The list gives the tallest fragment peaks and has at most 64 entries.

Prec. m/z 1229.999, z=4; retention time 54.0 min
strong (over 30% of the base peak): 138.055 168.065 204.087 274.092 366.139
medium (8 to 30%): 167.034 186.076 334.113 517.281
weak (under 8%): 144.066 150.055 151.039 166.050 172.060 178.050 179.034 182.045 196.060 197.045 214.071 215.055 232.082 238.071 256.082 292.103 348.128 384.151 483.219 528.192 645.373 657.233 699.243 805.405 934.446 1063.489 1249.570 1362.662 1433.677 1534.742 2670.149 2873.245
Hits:
- ESQGVC[Carbamidomethyl]N[Glycan:HexNAc5Hex4NeuAc2]ETMTALWEEC[Carbamidomethyl]KPC[Carbamidomethyl]LK as its M+1 isotope (probable)
Theoretical neutral mass: 4914.9584 Da
Explained intensity: 88%
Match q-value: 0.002
Protein's organism: Equus caballus
Peak assignments: [(517.281, "y(4)"), (645.373, "y(5)"), (805.405, "y(6)"), (934.446, "y(7)"), (1063.489, "y(8)"), (1249.570, "y(9)"), (1362.662, "y(10)"), (1433.677, "y(11)"), (1534.742, "y(12)"), (384.151, "b(4)-H2O"), (483.219, "b(5)-H2O"), (138.055, "HexNAc fragment oxonium"), (144.066, "HexNAc fragment oxonium"), (168.065, "HexNAc-2H2O oxonium"), (186.076, "HexNAc-H2O oxonium"), (204.087, "HexNAc oxonium"), (274.092, "NeuAc-H2O oxonium"), (292.103, "NeuAc oxonium"), (366.139, "HexHexNAc oxonium"), (528.192, "Hex2HexNAc oxonium"), (657.233, "HexHexNAcNeuAc oxonium"), (2670.149, "Y0"), (2873.245, "Y1")]

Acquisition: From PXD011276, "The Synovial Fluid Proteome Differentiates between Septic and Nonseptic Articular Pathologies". Organism(s): Equus caballus. Sample conditions: material: synovial fluid; health: osteochondrosis; extract: ProteoMiner low-abundance protein enrichment, on-bead tryptic digest. Enzyme used for proteolysis: trypsin. Spectra from Q Exactive.